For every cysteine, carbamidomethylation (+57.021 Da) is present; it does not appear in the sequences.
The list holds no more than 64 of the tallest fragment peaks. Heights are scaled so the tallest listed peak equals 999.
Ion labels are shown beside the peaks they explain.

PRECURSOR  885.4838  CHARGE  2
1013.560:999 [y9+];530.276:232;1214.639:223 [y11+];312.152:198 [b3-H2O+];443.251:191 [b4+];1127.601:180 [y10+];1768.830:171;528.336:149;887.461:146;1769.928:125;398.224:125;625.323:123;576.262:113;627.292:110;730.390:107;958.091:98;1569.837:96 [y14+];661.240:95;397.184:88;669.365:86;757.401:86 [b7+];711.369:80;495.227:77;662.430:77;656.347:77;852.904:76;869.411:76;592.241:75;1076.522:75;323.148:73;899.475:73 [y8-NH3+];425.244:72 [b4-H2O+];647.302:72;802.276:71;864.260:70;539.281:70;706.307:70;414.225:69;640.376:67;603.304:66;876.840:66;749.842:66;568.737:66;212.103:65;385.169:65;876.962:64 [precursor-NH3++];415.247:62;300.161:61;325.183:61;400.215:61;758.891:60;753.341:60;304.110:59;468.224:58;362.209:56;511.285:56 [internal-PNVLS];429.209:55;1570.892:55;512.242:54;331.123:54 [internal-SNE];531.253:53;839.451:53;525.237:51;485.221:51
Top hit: LSELLSNPNVLSNELK - 0.90
Modified residues: none | Chemical formula: C77H132N20O27 | Mass error: -2.3 ppm | Share of listed intensity explained: 35% | Bonds covered: 5 of 15 | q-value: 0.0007 | From protein: Spermatogenesis-associated protein 4 (Spata4, Q8K3V1) | Species: Mus musculus | Order not shown by the fragments: L1-S2, E3-L4, P8-K16

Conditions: Organism(s): Mus musculus. The sample: material: sperm from caudal epididymis; time: 8 weeks old; multiplexed genotypes: Tmem232 knockout and wild type. The enzyme used for digestion was trypsin. The mass spectrometer was timsTOF Pro. The peak lists were processed by MaxQuant, which moves fragments of known charge to their 1+ m/z.